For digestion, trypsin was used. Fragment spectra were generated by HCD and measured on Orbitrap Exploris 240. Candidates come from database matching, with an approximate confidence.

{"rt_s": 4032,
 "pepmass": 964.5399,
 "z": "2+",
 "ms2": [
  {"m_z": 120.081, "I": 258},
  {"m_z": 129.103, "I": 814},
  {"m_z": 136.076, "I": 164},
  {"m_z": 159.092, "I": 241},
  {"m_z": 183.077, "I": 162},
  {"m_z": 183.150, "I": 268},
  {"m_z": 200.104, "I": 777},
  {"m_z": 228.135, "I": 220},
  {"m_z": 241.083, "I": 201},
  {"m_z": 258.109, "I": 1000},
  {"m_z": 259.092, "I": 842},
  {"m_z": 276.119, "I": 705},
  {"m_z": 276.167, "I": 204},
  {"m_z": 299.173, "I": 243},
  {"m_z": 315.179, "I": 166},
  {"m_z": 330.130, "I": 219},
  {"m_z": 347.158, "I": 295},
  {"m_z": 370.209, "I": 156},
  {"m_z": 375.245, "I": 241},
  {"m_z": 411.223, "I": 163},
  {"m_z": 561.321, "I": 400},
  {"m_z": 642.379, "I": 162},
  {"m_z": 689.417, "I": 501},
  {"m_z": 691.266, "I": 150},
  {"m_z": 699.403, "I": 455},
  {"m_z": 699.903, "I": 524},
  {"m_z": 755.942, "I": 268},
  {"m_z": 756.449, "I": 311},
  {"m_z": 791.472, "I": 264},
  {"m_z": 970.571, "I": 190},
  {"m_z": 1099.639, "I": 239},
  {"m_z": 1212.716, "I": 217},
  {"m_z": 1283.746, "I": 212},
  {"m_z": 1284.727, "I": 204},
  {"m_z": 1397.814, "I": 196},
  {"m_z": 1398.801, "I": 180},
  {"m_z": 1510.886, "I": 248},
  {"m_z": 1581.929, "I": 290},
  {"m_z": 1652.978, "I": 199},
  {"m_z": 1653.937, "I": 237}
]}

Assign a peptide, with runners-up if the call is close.
KFVWKPLAEIANLAAQE
Conf.: 0.99
Alternative assignments: n/a

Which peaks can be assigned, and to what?
y2 = 276.119; y3 = 347.158; b2 = 276.167; b3 = 375.245; b4 = 561.321; b5 = 689.417; b8 = 970.571; b9 = 1099.639; b10 = 1212.716; b11 = 1283.746; b11++ = 642.379; b12 = 1397.814; b12++ = 699.403; b13 = 1510.886; b13++ = 755.942; b14 = 1581.929; b14++ = 791.472; b15 = 1652.978; y2-H2O = 258.109; y2-NH3 = 259.092; y3-NH3 = 330.130; int AQ = 200.104; int NL = 228.135; int IAN = 299.173; int ANLA = 370.209; int PLAE = 411.223; imm. F = 120.081; imm. W = 159.092; b12++ isotope = 699.903; b13++ isotope = 756.449

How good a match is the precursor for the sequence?
Taking 964.5356 as the calculated m/z, the error equals +4.4 ppm.

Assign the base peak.
The peak at m/z 258.109 comes from y2-H2O, that is, the last 2 residues (QE), charge 1+ after loss of water.